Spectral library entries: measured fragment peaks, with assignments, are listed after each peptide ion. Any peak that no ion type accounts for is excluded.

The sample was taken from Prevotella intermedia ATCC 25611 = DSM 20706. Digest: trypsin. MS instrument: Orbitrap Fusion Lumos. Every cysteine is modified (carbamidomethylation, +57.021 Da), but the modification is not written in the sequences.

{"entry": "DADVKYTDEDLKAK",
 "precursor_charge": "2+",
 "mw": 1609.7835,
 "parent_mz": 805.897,
 "x": [129.102, 147.113, 187.072, 218.150, 302.098, 346.245, 357.214, 459.328, 919.478, 920.481, 1082.536, 1210.626],
 "abundance": [100.0, 15.9, 12.6, 15.4, 56.7, 13.2, 13.4, 14.0, 13.9, 16.1, 39.6, 13.3],
 "ann": ["y1-H2O", "y1", "b2", "y2", "b3", "y3", "int. DLK", "y4", "y8", "y8 iso1", "y9", "y10"]}
Est. probability: 0.99

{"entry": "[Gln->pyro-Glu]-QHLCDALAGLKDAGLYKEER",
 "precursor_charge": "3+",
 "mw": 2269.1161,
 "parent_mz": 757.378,
 "x": [110.071, 136.075, 175.118, 221.103, 242.150, 242.186, 249.098, 304.161, 334.188, 347.102, 362.182, 389.149, 433.203, 460.186, 483.256, 494.219, 522.212, 561.299, 604.818, 637.239, 653.315, 689.869, 690.371, 708.276, 724.362, 725.385, 751.378, 781.929, 782.432, 793.367, 817.448, 821.361, 837.443, 874.961, 892.397, 894.466, 946.470, 949.417, 954.976, 965.503, 1011.518, 1012.019, 1034.510, 1062.506, 1063.508, 1080.530, 1208.625, 1378.729, 1449.768],
 "abundance": [11.5, 11.4, 15.6, 33.3, 4.4, 3.8, 100.0, 18.3, 5.7, 12.6, 31.3, 4.9, 5.6, 6.2, 5.9, 4.6, 8.5, 12.0, 8.4, 25.2, 5.4, 11.0, 12.9, 30.5, 14.2, 22.0, 5.0, 6.5, 10.1, 3.8, 18.0, 16.0, 6.7, 17.0, 9.2, 26.2, 5.9, 9.7, 38.3, 29.2, 23.3, 32.2, 3.5, 4.0, 5.4, 48.8, 22.3, 11.8, 8.3],
 "ann": ["imm H", "imm Y", "y1", "a2", "int. LAG", "int. LK", "b2", "y2", "a3", "int. CDA", "b3", "int. LCD", "y3", "int. LCDA", "y8^2", "a4", "b4", "y4", "y10^2", "b5", "b12^2", "y12^2", "y12^2 iso1", "b6", "y5", "y13^2", "precursor-H2O^3", "y14^2", "y14^2 iso1", "a7", "y15^2", "b7", "y6", "y16^2", "b8", "y7", "y17-NH3^2", "b9", "y17^2", "y8", "y18^2", "y18^2 iso1", "a10", "b10", "y9-NH3", "y9", "y10", "y12", "y13"]}
Est. probability: 0.99